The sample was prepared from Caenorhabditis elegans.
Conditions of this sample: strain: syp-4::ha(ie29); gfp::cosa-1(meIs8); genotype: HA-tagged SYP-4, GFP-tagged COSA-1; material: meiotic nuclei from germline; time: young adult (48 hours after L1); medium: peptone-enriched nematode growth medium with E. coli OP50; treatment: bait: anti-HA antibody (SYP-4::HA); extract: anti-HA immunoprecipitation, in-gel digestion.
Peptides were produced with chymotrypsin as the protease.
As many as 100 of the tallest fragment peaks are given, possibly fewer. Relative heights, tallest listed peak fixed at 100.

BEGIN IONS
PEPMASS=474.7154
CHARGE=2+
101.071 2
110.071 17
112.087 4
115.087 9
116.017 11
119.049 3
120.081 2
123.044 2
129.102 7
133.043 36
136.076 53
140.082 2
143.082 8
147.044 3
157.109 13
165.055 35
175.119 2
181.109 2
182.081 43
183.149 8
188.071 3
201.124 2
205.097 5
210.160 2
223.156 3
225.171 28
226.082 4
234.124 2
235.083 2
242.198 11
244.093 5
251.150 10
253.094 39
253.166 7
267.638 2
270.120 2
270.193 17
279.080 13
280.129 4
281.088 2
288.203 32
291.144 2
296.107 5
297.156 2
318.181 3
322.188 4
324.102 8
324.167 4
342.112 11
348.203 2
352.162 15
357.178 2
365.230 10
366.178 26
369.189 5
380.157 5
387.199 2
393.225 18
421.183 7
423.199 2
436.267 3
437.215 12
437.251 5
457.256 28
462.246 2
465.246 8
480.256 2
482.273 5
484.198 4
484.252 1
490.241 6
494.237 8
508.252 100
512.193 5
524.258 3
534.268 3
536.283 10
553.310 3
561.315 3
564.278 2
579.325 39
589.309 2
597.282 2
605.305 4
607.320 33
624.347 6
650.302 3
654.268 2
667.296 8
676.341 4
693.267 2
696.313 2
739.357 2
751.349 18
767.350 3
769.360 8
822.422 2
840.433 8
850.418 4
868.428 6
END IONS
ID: AAIHDVC[Carbamidomethyl]Y
Conf.: 0.99
Mods: carbamidomethylation on C7
Monoisotopic mass: 947.4171 Da
Measured neutral mass: 947.416 Da
Fragment assignments:
y1 182.081
y2 342.112
y5 693.267
b2 143.082
b4 393.225
b5 508.252
b6 607.320
b7 767.350
y2-H2O 324.102
b5-H2O 490.241
b6-H2O 589.309
a2 115.087
a4 365.230
a5 480.256
a6 579.325
a7 739.357
internal AIH 322.188
internal HDV 352.162
internal IHD 366.178
internal AIHD 437.215
internal IHDV 465.246
internal HDVC[Carbamidomethyl] 512.193
imm H 110.071
imm C(cam) 133.043
imm Y 136.076